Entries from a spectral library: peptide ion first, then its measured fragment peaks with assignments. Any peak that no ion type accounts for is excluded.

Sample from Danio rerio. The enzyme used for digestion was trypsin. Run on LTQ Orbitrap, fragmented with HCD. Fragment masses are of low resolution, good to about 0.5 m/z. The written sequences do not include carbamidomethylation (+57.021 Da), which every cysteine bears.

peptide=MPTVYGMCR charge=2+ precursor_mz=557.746
136.1 21 Y immonium
201.2 18 a2
229.1 14 b2
330.1 17 b3
492.3 52 y8++
523.2 44 y4
548.6 24 p-H2O++
686.2 100 y5
687.2 36 y5 isotope
785.4 68 y6
786.4 33 y6 isotope
886.3 71 y7
887.3 24 y7 isotope
983.4 53 y8
984.4 27 y8 isotope
Confidence: 98%

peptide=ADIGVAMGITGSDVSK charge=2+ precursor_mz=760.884
187.1 23 b2
234.2 14 y2
357.2 58 b4
428.3 40 a5
456.3 35 b5
527.3 36 b6
592.3 30 y6
658.4 13 b7
693.3 42 y7
806.4 97 y8
807.4 31 y8 isotope
863.5 96 y9
994.5 74 y10
1065.5 100 y11
1221.5 28 y13
Confidence: 99%

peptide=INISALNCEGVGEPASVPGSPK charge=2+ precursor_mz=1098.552
228.2 16 b2
244.2 16 y2
467.2 17 y5-H2O
482.2 14 b5-NH3
485.3 100 y5
486.3 20 y5 isotope
499.4 13 b5
584.4 9 y6 or a6
671.4 16 y7
839.5 40 y9
840.5 13 y9 isotope
968.5 9 y10
976.0 11 y20-H2O++
1025.5 48 y11
1026.5 9 y11 isotope
1143.6 10 a11
1181.6 16 y13
1182.6 10 y13 isotope
1310.5 18 y14
1311.5 15 y14 isotope
1470.7 9 y15
1584.8 14 y16
1585.8 8 y16 isotope
Confidence: 99%

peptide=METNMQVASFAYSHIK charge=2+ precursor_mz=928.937
136.2 15 Y immonium
233.2 22 a2
260.1 16 y2
261.1 19 b2
362.0 22 b3
397.3 21 y3
458.2 22 b4-H2O
484.5 42 y4
562.2 17 y10++
589.2 30 b5-H2O
607.3 29 b5
647.3 20 y5
717.3 21 b6-H2O
718.4 56 y6
719.3 23 y6 isotope
816.3 25 b7-H2O
865.5 23 y7
952.6 38 y8
1023.5 100 y9
1024.5 82 y9 isotope
1122.6 63 y10
1250.5 26 y11
1381.8 24 y12
1382.6 12 y12 isotope
Confidence: 99%